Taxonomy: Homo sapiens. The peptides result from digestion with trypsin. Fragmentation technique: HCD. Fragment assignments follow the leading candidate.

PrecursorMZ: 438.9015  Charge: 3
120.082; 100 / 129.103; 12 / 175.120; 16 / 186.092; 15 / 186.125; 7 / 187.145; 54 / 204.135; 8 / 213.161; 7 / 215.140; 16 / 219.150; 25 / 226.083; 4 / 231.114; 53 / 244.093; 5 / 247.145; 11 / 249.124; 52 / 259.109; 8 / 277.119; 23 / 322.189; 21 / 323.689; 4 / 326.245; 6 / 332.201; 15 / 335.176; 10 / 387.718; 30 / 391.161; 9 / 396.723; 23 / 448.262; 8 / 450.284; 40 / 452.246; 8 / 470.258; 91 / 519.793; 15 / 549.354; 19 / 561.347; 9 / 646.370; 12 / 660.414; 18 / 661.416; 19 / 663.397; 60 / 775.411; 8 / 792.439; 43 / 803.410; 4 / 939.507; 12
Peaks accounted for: y1 (175.120) | y2 (322.189) | y3 (450.284) | y4 (549.354) | y5 (663.397) | y5^2+ (332.201) | y6 (792.439) | y6^2+ (396.723) | y7 (939.507) | y7^2+ (470.258) | y8^2+ (519.793) | b2 (277.119) | y5-NH3 (646.370) | y5-NH3^2+ (323.689) | y6-NH3 (775.411) | y6-H2O^2+ (387.718) | b2-H2O (259.109) | a2 (249.124) | FV-CO internal (219.150) | EN-H2O internal (226.083) | EN internal (244.093) | FV internal (247.145) | FEN internal (391.161) | immonium F (120.082)
Top candidate: EFVFENVKFR
Assignment confidence: 99%
Formula: C63H91N15O16
Theoretical neutral mass: 1313.6768 Da
Taxon: Homo sapiens